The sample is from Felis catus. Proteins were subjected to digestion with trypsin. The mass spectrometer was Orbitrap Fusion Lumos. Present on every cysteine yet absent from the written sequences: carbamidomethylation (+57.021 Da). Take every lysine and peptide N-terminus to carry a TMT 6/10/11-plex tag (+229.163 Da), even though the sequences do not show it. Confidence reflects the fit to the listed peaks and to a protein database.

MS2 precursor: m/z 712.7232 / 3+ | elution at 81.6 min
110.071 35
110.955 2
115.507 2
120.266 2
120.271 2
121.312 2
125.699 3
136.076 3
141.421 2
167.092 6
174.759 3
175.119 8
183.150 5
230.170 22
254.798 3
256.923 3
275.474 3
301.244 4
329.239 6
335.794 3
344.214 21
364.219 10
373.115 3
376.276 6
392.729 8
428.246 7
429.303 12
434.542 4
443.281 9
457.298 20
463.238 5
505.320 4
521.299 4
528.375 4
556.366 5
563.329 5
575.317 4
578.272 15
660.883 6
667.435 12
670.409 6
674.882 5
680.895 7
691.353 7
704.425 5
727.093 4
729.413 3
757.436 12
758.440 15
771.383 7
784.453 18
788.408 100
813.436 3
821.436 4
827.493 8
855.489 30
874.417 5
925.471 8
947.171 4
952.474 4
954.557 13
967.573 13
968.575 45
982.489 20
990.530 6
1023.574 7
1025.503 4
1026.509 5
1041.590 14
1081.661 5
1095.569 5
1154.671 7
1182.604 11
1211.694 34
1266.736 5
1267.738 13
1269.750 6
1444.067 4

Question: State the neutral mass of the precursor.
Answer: Taking the proton mass 1.00728 off the m/z and then multiplying by 3 gives 2135.148 Da.

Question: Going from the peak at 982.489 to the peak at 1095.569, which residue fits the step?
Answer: The interval measures 113.080 and matches leucine or isoleucine (L/I), residue mass 113.084.

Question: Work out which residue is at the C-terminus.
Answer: That is arginine (R).

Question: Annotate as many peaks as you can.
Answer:
y1 +R: 175.119
y6: 578.272
y7 +I: 691.353
y8 +P: 788.408
y9 +H: 925.471
y9 2+: 463.238
y10 +G: 982.489
y11 +L: 1095.569
y12 +S: 1182.604
b1 +V: 329.239
b2 +N: 443.281
b3 +I: 556.366
b4 +N: 670.409
b6 +GG: 784.453
b7 +A: 855.489
b8 +V: 954.557
b9 +S: 1041.590
b10 +L: 1154.671
b11 +G: 1211.694
b12 2+ +H: 674.882
y8-NH3: 771.383
b9-H2O: 1023.574
a1: 301.244
a3: 528.375
a7: 827.493
immonium H: 110.071
intact tag: 230.170

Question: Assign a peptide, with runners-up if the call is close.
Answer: VNINGGAVSLGHPIGMSGAR [99%]

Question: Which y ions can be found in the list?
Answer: y1, y6, y7, y8, y9, y10, y11 and y12.